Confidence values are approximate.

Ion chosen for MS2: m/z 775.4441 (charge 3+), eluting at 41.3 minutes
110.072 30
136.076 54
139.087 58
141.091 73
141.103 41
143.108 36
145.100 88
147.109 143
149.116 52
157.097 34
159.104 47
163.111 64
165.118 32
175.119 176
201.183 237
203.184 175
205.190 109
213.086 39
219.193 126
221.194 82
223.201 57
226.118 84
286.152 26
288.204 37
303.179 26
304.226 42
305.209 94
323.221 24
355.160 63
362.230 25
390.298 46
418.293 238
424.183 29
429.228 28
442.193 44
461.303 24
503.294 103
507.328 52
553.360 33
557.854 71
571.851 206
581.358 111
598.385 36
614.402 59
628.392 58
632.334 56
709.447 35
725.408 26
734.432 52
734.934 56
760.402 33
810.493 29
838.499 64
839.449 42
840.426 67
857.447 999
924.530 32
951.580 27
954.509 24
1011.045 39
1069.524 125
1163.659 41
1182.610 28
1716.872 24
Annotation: 175.119 -> y1 +R | 303.179 -> y2 +Q | 503.294 -> y4 +SI | 632.334 -> y5 +E | 760.402 -> y6 +Q | 857.447 -> y7 +P | 429.228 -> y7 2+ | 1069.524 -> y9 +PD | 1182.610 -> y10 +L | 418.293 -> b1 +[+304.2054]-L | 581.358 -> b2 +Y | 507.328 -> b3 2+ +K[+304.2054] | 571.851 -> b4 2+ +E | 628.392 -> b5 2+ +L | 734.432 -> b7 2+ +PD | 286.152 -> y2-NH3 | 839.449 -> y7-H2O | 840.426 -> y7-NH3 | 390.298 -> a1 | 553.360 -> a2 | 213.086 -> int(PD) | 226.118 -> int(PQ) | 355.160 -> int(PQE) | 442.193 -> int(PQES) | 725.408 -> int(YK[+304.2054]E) | 838.499 -> int(YK[+304.2054]EL) | 136.076 -> Imm-Y | 305.209 -> whole tag | 734.934 -> b7 2+ isotope
Suggested sequence: [+304.2054]-LYK[+304.2054]ELPDPQESIQR
Match confidence: fairly high
Modifications: an iTRAQ 8-plex tag on the N-terminus and an iTRAQ 8-plex tag on K3 | Monoisotopic mass: 2323.2997 Da | Mass error: +4.6 ppm | Explained intensity: 59% | Bond coverage: 11 of 13 | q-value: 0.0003 | Observed mass: 2323.310 Da | Residues the ladder does not order: P6-D7, S11-I12

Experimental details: Sample species: Capra hircus. Sample details: strain: Anhui white goat; material: ovary; itraq mix: prepubertal and pubertal ovaries. The peptides result from digestion with trypsin. The instrument was Q Exactive HF.